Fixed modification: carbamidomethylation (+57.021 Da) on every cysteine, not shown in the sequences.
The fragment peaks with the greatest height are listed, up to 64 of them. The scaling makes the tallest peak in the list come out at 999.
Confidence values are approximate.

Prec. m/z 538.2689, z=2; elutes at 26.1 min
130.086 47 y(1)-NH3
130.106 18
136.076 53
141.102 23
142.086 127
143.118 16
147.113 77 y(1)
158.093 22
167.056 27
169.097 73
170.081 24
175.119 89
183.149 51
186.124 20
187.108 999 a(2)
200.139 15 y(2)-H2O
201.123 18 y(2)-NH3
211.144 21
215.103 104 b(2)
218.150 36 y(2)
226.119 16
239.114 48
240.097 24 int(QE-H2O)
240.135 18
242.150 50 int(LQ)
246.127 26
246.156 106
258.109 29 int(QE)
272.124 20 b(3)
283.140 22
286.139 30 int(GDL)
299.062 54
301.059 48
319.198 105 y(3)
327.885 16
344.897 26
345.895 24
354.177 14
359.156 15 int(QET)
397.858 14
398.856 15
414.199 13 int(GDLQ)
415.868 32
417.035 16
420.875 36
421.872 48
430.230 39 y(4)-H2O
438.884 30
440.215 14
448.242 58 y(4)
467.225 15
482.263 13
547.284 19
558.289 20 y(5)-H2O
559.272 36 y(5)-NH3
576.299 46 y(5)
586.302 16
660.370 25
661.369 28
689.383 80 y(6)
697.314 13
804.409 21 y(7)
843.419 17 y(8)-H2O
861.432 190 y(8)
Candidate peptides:
- DVGDLQETAK, probability 0.99
Elemental formula: C44H74N12O19
Monoisotopic mass: 1074.5193 Da
Explained intensity: 61%
Bonds covered: 8 of 9
From protein: Fibulin-1 (FBLN1, A0A3Q2GXX5)
Residues: 156-165
Measured neutral mass: 1074.523 Da
Termini: one end was not made by the enzyme
Stretches of unproven order: D1-V2

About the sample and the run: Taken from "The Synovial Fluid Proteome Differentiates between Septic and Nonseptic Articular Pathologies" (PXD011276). Taxon: Equus caballus. Digest: trypsin. Run on Q Exactive.